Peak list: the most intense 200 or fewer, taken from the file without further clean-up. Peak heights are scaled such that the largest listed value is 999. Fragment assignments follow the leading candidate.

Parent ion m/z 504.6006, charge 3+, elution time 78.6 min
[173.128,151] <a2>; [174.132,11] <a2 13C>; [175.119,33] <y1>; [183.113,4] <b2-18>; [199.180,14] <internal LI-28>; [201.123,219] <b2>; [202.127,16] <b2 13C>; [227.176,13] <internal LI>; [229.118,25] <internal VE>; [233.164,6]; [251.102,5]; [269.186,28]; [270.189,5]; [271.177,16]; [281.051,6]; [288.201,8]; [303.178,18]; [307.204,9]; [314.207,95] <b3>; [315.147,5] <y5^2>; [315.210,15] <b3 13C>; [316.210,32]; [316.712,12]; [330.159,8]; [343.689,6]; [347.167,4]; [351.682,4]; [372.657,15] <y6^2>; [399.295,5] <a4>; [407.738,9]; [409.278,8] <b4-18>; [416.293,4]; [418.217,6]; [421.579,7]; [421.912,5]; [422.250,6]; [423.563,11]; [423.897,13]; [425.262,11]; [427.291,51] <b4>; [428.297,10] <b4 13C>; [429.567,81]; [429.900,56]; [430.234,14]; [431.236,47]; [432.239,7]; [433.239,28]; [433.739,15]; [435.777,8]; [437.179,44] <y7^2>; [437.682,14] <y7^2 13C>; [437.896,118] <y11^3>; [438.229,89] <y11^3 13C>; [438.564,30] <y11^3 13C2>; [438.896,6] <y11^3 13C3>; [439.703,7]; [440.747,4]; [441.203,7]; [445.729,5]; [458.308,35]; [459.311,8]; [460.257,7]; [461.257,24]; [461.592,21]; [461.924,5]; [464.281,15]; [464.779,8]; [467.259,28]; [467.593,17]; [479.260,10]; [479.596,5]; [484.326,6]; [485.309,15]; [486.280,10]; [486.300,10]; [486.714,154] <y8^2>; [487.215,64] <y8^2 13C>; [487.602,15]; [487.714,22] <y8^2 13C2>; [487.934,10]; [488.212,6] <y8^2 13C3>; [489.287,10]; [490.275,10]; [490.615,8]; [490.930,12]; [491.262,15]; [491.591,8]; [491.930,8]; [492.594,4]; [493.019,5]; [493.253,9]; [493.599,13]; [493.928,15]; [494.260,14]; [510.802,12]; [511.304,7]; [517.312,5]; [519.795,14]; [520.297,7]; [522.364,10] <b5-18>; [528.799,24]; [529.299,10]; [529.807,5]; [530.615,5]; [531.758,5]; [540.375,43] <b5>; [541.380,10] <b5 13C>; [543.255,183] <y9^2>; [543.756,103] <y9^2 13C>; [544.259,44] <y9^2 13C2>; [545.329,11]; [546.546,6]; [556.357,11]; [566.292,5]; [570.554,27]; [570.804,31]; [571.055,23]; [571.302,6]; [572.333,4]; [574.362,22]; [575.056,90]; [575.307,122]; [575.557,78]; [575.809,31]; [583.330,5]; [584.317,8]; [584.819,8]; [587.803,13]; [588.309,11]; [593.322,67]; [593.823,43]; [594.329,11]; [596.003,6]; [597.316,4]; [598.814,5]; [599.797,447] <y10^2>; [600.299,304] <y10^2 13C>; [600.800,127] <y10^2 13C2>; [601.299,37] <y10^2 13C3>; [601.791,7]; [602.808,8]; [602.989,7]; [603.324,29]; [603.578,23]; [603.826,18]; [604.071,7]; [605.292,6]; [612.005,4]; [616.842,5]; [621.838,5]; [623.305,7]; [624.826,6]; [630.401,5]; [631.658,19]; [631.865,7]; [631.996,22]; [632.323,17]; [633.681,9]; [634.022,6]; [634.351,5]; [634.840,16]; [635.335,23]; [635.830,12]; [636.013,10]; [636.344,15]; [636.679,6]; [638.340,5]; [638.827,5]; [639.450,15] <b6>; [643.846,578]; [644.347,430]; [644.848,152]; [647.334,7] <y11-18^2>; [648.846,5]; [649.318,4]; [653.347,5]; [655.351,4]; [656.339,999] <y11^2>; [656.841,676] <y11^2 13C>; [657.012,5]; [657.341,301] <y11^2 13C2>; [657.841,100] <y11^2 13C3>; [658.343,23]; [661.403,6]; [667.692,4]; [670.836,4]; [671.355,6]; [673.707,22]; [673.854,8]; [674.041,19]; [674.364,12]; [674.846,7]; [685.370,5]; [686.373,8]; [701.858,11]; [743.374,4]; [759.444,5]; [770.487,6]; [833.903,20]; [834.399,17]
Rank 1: SLILLVEDHDMAR, 99%
PTMs: none; Chemical formula: C65H110N18O21S; Calculated mass: 1510.7814 Da; Error: -0.9 ppm; Explained intensity: 58%; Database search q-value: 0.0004; Residues the ladder does not order: S1-L2, H9-A12

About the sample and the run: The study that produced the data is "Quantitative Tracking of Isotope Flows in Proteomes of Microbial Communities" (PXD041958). The study develops a proteomic stable isotope probing method that identifies and quantifies 15N incorporation into thousands of proteins from microbial community samples. It was validated with acid mine drainage biofilm standards of known 15N enrichment and then used to follow 15N flow from established into regrowing biofilms over time. These runs are repeat injections of one dynamic SIP sample at the first time point. Conditions of this sample: organism: acid mine drainage microbial community; material: biofilm; time: time point 0; setting: laboratory bioreactor, 40 °C, aerobic. Proteolytic enzyme: trypsin. The peptide ions were fragmented by CID; the mass spectrometer was LTQ Orbitrap Velos.